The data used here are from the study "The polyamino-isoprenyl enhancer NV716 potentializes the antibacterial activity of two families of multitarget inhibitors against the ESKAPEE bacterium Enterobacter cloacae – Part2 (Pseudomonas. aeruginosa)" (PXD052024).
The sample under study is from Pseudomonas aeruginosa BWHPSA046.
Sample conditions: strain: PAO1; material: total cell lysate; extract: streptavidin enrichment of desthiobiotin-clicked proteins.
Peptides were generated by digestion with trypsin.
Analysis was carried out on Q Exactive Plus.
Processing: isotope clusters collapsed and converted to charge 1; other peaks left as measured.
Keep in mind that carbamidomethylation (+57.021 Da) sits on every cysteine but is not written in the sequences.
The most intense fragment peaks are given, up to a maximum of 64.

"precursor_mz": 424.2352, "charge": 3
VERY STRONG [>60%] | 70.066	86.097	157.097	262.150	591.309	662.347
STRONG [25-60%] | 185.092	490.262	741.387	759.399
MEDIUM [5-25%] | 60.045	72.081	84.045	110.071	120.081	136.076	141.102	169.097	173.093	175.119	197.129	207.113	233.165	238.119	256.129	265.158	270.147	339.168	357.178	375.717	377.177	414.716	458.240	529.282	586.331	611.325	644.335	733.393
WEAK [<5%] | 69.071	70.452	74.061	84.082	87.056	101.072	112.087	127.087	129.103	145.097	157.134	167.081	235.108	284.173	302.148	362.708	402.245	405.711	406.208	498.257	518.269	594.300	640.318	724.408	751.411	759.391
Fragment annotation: 72.08 = imm V; 74.06 = y1(2+); 84.05 = imm Q-17; 84.08 = imm K-17; 86.10 = imm L/I; 87.06 = imm N; 101.07 = a1; 110.07 = imm H; 129.10 = y1-18; 136.08 = imm Y; 284.17 = y2; 362.71 = y6(2+); 458.24 = b4-18; 529.28 = b5-18; 594.30 = y5-17; 611.33 = y5; 724.41 = y6
Candidate: QLAYAINNVHK - probable, 90%
Mods: none
Formula: C57H91N17O16
Precursor mass error: +0.6 ppm
Explained intensity: 17%
Cleavages seen: 4 of 10
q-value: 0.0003
Source protein: Small ribosomal subunit protein bS6 (rpsF, Q9HUM9)
Residues: 46-56
Protein's organism: Pseudomonas aeruginosa